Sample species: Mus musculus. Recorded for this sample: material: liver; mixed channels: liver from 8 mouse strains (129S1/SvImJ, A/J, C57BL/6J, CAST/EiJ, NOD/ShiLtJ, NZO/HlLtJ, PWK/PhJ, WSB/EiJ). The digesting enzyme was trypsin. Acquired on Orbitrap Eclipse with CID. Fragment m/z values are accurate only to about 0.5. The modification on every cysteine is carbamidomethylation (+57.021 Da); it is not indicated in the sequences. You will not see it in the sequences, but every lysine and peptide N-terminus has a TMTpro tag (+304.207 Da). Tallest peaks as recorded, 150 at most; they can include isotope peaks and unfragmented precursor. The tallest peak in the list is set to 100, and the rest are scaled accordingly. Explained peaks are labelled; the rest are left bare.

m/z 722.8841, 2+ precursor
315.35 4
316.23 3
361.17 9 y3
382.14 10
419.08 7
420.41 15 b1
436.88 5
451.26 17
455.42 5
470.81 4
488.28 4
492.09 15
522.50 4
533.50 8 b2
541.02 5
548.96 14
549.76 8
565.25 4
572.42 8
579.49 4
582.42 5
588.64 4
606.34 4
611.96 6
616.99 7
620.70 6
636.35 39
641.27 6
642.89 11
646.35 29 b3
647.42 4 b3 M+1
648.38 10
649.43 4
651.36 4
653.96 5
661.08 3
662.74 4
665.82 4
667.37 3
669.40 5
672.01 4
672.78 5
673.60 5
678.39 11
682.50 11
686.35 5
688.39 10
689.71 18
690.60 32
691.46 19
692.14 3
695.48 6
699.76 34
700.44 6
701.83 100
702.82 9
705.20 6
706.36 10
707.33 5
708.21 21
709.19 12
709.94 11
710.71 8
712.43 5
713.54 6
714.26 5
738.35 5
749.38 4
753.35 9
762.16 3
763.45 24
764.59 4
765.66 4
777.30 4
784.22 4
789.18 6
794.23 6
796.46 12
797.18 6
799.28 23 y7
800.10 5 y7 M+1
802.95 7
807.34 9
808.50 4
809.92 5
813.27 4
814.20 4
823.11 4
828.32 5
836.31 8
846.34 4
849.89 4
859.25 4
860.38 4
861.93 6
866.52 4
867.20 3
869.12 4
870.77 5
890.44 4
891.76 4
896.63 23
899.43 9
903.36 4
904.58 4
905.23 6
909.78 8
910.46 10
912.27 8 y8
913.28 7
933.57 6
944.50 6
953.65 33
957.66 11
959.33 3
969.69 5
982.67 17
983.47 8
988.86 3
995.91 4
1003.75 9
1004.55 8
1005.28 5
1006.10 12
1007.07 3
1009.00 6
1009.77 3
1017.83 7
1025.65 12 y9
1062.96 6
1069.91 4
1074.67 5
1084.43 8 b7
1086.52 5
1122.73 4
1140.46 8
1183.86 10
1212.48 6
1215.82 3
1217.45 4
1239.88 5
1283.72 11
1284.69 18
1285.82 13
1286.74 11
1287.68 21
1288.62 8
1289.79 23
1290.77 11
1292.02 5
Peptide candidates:
  DLLPPEDAS(+27.99)R (85%)
  none of these (15%)
Modified residues: formylation on S9
Calculated mass: 1443.7530 Da
Matched intensity: 9%
Protein's organism: Mus musculus
Neutral mass: 1443.754 Da
Order taken from the database: P4-D7, A8-R10